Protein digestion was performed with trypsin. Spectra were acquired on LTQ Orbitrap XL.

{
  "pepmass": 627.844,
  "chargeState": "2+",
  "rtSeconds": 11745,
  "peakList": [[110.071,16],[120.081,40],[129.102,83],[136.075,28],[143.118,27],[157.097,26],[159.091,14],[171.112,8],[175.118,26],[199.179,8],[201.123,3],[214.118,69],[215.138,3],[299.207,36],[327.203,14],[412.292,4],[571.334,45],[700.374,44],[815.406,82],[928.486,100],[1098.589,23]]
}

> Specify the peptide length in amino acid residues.
The peptide has 11 residues.

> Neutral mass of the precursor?
1253.673 Da, which is the difference m/z − 1.00728 multiplied by 2.

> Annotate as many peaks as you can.
175.118	y1
571.334	y4
700.374	y5
815.406	y6
928.486	y7
1098.589	y9
157.097	b2
214.118	b3
327.203	b4
129.102	a2
299.207	a4
143.118	GL-CO internal
171.112	GL internal
159.091	immonium W

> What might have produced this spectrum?
GVGLLDEPLWR
Confidence: very high
Could also be: none close

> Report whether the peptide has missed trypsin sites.
No, none.